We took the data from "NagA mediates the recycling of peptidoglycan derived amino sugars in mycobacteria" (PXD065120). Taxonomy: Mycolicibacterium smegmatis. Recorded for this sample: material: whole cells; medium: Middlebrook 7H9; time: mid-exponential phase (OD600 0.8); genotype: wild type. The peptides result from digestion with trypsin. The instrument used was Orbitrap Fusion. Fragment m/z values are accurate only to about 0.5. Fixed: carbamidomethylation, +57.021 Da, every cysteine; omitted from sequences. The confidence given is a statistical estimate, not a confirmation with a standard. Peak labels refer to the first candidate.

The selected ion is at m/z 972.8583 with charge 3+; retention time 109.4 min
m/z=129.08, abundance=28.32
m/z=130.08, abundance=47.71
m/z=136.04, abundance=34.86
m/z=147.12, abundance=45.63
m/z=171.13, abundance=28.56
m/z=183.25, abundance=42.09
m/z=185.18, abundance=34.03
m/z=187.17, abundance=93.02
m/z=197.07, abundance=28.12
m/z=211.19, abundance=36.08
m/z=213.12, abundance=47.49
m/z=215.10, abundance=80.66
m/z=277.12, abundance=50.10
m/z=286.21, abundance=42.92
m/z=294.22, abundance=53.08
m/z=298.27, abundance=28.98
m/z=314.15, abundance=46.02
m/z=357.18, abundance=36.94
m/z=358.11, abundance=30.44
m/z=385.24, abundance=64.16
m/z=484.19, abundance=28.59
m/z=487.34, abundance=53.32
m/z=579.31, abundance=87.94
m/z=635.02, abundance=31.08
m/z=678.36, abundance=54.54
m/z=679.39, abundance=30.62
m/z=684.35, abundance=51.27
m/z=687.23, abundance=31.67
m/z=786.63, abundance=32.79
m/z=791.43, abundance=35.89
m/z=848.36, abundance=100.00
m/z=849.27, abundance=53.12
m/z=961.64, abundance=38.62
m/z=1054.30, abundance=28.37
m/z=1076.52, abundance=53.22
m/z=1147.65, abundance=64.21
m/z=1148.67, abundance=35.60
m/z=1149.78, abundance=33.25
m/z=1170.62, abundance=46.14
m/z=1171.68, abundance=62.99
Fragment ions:
- 129.08: y1-H2O
- 147.12: y1
- 187.17: a2
- 197.07: b2-H2O
- 215.10: b2
- 286.21: a3
- 294.22: y2
- 314.15: b3
- 385.24: b4
- 484.19: b5
- 579.31: y5
- 678.36: y6
- 679.39: y6 13C
- 791.43: y7
- 848.36: y8
- 849.27: y8 13C
- 961.64: y9
- 1076.52: y10
- 1147.65: y11
- 1148.67: y11 13C
- 1170.62: b11
Suggested sequence: TIVAVNKDEEAPIFEIADLGIVGDLFK
Confidence in the match: 99%
Modified residues: none; Formula: C134H214N30O42; Intensity explained: 60%; Bond coverage: 14 of 26; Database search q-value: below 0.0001; Source protein: Electron transfer flavoprotein alpha-subunit (etfA, I7FZT6); Position in protein: 278-304; Species: Mycolicibacterium smegmatis; Observed mass: 2915.553 Da; Residues whose order the peaks leave open: T1-I2, N6-A11, P12-I16, G23-L25